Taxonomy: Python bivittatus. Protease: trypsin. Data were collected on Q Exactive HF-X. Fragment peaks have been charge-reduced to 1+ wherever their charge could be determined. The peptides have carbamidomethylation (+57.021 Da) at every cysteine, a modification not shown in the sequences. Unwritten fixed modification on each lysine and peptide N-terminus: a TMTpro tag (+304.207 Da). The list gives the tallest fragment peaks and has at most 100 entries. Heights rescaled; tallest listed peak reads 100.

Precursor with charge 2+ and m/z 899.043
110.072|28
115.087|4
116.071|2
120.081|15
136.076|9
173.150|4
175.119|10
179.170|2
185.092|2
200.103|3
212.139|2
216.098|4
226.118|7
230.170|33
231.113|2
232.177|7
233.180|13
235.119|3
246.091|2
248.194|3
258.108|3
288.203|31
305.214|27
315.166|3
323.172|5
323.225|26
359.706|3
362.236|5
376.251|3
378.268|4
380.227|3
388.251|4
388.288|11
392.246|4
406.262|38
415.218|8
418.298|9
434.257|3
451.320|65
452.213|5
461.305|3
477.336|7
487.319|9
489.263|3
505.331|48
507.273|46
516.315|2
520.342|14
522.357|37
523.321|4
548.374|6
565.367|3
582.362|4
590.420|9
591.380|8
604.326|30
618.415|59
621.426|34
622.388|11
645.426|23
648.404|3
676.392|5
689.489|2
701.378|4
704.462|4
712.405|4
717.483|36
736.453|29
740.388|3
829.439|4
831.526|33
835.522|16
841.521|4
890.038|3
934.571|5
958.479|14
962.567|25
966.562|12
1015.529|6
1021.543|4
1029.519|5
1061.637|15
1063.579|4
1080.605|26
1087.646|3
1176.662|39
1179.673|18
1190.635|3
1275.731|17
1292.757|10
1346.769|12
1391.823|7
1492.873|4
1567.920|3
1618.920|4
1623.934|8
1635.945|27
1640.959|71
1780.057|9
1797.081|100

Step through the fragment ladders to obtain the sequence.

Neutral mass 1796.071 Da (precursor m/z 899.043, 2+).

From a start of water plus a proton (19.018), the y ions read from the C-terminal end:
y1 451.320: +432.302 = K(+304.21)
y2 522.357: +71.037 = A
y3 621.426: +99.069 = V
y4 736.453: +115.027 = D
y5 835.522: +99.069 = V
y6 966.562: +131.040 = M
y7 1080.605: +114.043 = N
y8 1179.673: +99.068 = V
y9 1292.757: +113.084 = L/I
y10 1391.823: +99.066 = V
From the last y ion to the whole peptide (MH+): 405.26 = T with the terminal +304.21

For the b series, read from the N-terminus and start from a proton (1.007):
b1 406.262: +405.255 = T with the terminal +304.21
b2 505.331: +99.069 = V
b3 618.415: +113.084 = L/I
b4 717.483: +99.068 = V
b5 831.526: +114.043 = N
b6 962.567: +131.041 = M
b7 1061.637: +99.070 = V
b8 1176.662: +115.025 = D
b9 1275.731: +99.069 = V
b10 1346.769: +71.038 = A
MH+ - H2O - last b ion: 432.30 = K(+304.21)

This spectrum was matched to TVIVNMVDVAK, which has a computed mass of 1796.073 Da. Caveat: nothing in these steps tells L from I.

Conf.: high, 99%
Marked peaks:
1797.081 → parent
451.320 → y1
618.415 → b3
505.331 → b2
1176.662 → b8
406.262 → b1
522.357 → y2
717.483 → b4
621.426 → y3
831.526 → b5
736.453 → y4
305.214 → cleaved tag
1080.605 → y7
962.567 → b6
1179.673 → y8
1275.731 → b9
835.522 → y5
1061.637 → b7
1346.769 → b10
966.562 → y6
1292.757 → y9
590.420 → a3
487.319 → b2-H2O
477.336 → a2
1391.823 → y10
934.571 → a6
378.268 → a1
1063.579 → y7-NH3
890.038 → parent-H2O++
689.489 → a4
246.091 → internal-NM